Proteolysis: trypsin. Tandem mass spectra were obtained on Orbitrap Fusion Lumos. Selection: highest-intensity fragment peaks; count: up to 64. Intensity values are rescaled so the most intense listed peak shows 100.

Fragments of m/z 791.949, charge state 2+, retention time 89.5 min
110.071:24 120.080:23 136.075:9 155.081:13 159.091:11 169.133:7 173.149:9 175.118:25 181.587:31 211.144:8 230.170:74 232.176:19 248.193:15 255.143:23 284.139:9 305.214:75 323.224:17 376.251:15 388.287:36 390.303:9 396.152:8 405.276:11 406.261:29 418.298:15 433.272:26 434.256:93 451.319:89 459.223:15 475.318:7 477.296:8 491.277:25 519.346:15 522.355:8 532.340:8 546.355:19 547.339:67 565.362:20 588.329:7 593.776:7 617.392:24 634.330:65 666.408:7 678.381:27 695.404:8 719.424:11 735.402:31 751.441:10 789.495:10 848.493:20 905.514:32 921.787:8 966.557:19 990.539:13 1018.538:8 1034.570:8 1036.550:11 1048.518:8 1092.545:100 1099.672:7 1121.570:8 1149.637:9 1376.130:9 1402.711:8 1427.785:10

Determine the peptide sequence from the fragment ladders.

The neutral mass is 1581.883 Da for the 2+ precursor at m/z 791.949.

The y-ion series, read from the C-terminus, with a start of 19.018 (water plus a proton):
y1 451.319: +432.301 = K(+304.21)
y2 565.362: +114.043 = N
y3 751.441: +186.079 = W
y4 848.493: +97.052 = P
y5 905.514: +57.021 = G
y6 1036.550: +131.036 = M
y7 1149.637: +113.087 = L/I
From the final y ion to the whole peptide (MH+): 433.25 = E with the terminal +304.21

b ions, from the N-terminus, starting at a proton (1.007):
b1 434.256: +433.249 = E with the terminal +304.21
b2 547.339: +113.083 = L/I
b3 678.381: +131.042 = M
b4 735.402: +57.021 = G
b6 1018.538: +283.136 = a gap that could be P + W
MH+ minus water minus the last b ion: 546.34 = a gap that could be K(+304.21) + N

Spectrum assigned to [+304.2071]-ELMGPWNK[+304.2071] (calc. 1581.883 Da). The steps do not tell L from I, so the letters chosen there are not shown by the ladders.

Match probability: 99%
Labelled peaks:
159.09 → W immonium
305.21 → tag ion
406.26 → a1
434.26 → b1
451.32 → y1
519.35 → a2
547.34 → b2
565.36 → y2
678.38 → b3
735.40 → b4
751.44 → y3
848.49 → y4
905.51 → y5
990.54 → a6
1018.54 → b6
1036.55 → y6
1149.64 → y7